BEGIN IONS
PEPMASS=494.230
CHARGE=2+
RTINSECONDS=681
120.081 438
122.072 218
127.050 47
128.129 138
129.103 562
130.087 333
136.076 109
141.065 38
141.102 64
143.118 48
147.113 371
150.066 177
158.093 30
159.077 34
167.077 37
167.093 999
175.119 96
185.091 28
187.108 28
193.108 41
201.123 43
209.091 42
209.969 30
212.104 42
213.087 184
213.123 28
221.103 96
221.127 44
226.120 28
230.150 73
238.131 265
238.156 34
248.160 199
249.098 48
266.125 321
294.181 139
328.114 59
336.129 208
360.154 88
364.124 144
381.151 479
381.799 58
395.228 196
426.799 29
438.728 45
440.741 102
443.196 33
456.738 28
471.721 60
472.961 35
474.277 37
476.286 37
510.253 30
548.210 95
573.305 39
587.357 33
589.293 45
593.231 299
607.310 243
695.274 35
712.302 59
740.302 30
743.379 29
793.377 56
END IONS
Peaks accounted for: 147.113 = y1, 248.160 = y2, 395.228 = y3, 510.253 = y4, 607.310 = y5, 793.377 = y7, 266.125 = b2, 381.151 = b3, 593.231 = b5, 740.302 = b6, 129.103 = y1-H2O, 130.087 = y1-NH3, 230.150 = y2-H2O, 589.293 = y5-H2O, 167.093 = a1, 238.131 = a2, 712.302 = a6, 185.091 = internal DP-CO, 213.087 = internal DP, 328.114 = internal DPD, 360.154 = internal PDF, 120.081 = Imm-F
Peptide: (cam)-HADPDFTK (0.65); else H(cam)ADPDFTK (0.25)
Neutral mass: 986.445 Da

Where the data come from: The protease used was trypsin. Measured on Q Exactive HF (HCD).